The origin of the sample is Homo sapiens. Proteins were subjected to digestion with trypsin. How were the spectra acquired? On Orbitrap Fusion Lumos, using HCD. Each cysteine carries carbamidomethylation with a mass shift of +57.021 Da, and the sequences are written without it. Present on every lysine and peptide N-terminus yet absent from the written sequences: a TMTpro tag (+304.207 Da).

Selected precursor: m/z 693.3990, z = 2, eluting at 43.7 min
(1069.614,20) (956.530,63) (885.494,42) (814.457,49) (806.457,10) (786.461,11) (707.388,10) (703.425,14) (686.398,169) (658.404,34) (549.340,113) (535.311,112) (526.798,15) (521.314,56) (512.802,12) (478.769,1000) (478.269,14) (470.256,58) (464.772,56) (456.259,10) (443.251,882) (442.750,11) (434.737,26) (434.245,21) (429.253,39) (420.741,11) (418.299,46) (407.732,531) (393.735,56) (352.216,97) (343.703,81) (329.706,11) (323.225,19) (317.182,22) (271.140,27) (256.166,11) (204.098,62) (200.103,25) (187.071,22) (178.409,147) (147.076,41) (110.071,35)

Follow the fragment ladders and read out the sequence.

The neutral mass calculated from the precursor m/z 693.3990 and charge 2+ is 1384.783 Da.

The y ions, taken from the C-terminus, build up from water plus a proton (19.018):
y1 147.076: +128.058 = Q
y2 204.098: +57.022 = G
y3 317.182: +113.084 = L/I
From the last y ion to the intact peptide (MH+): 1068.61 = a stretch of undetermined residues

b series, N-terminal end first, starting from the mass of a proton (1.007):
b1 418.299: +417.292 = L/I with the terminal +304.21
b2 549.340: +131.041 = M
b3 686.398: +137.058 = H
b4 814.457: +128.059 = Q
b5 885.494: +71.037 = A
b6 956.530: +71.036 = A
b7 1069.614: +113.084 = L/I
From the last b ion up to MH+ less water: 298.17 = a stretch of undetermined residues

It matches LMHQAALLGQ, which is 1384.782 Da by calculation. The steps do not tell L from I, so the letters chosen there are not shown by the ladders.

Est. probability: 99%
Labelled peaks: Imm-H at 110.071 | y(1) at 147.076 | y(2)-NH3 at 187.071 | internal QA at 200.103 | y(2) at 204.098 | internal AAL at 256.166 | internal QAA at 271.140 | y(3) at 317.182 | b(1) at 418.299 | b(5)-H2O 2+ at 434.245 | b(5)-NH3 2+ at 434.737 | b(5) 2+ at 443.251 | b(6)-NH3 2+ at 470.256 | b(6) 2+ at 478.769 | b(7)-NH3 2+ at 526.798 | b(7) 2+ at 535.311 | b(2) at 549.340 | a(3) at 658.404 | b(3) at 686.398 | a(4) at 786.461 | b(4) at 814.457 | b(5) at 885.494 | b(6) at 956.530 | b(7) at 1069.614